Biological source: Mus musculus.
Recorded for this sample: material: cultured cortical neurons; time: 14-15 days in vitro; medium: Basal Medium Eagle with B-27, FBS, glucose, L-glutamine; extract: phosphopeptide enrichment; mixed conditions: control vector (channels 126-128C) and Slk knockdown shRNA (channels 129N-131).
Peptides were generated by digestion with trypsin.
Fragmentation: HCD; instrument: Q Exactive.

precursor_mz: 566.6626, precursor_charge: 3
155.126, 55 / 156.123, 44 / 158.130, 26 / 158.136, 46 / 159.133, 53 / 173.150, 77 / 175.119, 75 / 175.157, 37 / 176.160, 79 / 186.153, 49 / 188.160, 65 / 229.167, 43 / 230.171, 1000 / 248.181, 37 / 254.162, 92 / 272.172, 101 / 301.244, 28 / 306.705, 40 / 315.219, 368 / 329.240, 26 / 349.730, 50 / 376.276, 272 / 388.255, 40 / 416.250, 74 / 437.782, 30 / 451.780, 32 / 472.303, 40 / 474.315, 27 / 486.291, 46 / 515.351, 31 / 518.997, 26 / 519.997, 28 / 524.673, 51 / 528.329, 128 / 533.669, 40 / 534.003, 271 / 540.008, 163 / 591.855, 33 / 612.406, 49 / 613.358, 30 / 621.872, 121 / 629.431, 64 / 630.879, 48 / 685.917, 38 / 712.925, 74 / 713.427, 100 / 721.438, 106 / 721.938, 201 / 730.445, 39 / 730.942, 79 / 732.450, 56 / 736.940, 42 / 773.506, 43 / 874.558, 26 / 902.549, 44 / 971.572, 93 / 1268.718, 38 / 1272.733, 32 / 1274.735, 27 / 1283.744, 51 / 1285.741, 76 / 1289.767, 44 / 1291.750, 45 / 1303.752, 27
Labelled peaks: 376.276 -> y1+; 629.431 -> y3+; 315.219 -> y3++; 416.250 -> b1+; 773.506 -> b2+; 902.549 -> b3+; 451.780 -> b3++; 515.351 -> y2-NH3+; 612.406 -> y3-NH3+; 306.705 -> y3-NH3++; 349.730 -> y4-H3PO4++; 971.572 -> b4-H3PO4+; 486.291 -> b4-H3PO4++; 388.255 -> a1+; 874.558 -> a3+; 534.003 -> p-H3PO4+++; 230.171 -> intact tag
What it could be:
  (+229.16)-WK(+229.16)ES(+79.97)PRK(+229.16) (fairly confident)
Molecular formula: C66[13C]12H128N16[15N]3O20P; Share of listed intensity explained: 48%; Cleavages seen: 5 of 6; Source protein: Ecotropic viral integration site 5 like (Evi5l, H3BKQ3); Residues: 557-563; Observed mass: 1696.966 Da